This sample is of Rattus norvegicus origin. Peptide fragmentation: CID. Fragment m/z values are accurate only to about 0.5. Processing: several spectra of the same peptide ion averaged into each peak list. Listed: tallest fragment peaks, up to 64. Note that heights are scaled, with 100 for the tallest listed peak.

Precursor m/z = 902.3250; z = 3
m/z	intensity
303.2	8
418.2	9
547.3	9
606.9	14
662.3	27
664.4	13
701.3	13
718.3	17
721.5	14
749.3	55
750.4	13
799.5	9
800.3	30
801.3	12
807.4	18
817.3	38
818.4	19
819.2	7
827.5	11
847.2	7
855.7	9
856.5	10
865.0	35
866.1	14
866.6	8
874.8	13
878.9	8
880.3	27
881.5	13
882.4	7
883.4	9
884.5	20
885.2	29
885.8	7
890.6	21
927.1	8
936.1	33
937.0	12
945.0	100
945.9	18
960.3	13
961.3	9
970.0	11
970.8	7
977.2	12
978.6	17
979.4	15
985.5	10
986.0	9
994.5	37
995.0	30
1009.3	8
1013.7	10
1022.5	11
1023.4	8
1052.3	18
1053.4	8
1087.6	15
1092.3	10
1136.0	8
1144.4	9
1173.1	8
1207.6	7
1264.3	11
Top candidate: C[+57.0215]ISGNWVC[+57.0215]DGDNDC[+57.0215]GDMSDEDQR
Estimated probability: 99%
Not ruled out: none
Mods: carbamidomethylation on C1, carbamidomethylation on C8 and carbamidomethylation on C14 | Calculated mass: 2703.9530 Da | Explained intensity: 61% | Backbone bonds with an ion: 16 of 22 | Source protein: Low-density lipoprotein receptor-related protein 2 (Lrp2, P98158) | Protein positions: 2920-2942 | Taxon: Rattus norvegicus | Residues whose order the peaks leave open: C1-S3, G4-N5, G10-D11, G15-D16, Q22-R23
Interpreted peaks: 303.2 [y2], 418.2 [y3], 547.3 [y4], 606.9 [y10^2], 662.3 [y5], 664.4 [y11^2], 718.3 [b6], 721.5 [y12^2], 749.3 [y6], 750.4 [y6 isotope], 800.3 [b7-NH3], 801.3 [b7-NH3 isotope], 807.4 [y14^2], 817.3 [b7], 818.4 [b7 isotope], 827.5 [b14^2], 855.7 [b15^2 or y15-H2O^2], 865.0 [y15^2], 880.3 [y7], 945.0 [y16^2], 960.3 [b8-NH3], 961.3 [b8-NH3 isotope], 970.0 [b17-H2O^2], 994.5 [y17^2], 1022.5 [b18^2], 1052.3 [y9], 1053.4 [y9 isotope], 1087.6 [y18^2], 1092.3 [b9], 1144.4 [y19^2 or b20^2], 1173.1 [y20^2], 1207.6 [y21-H2O^2]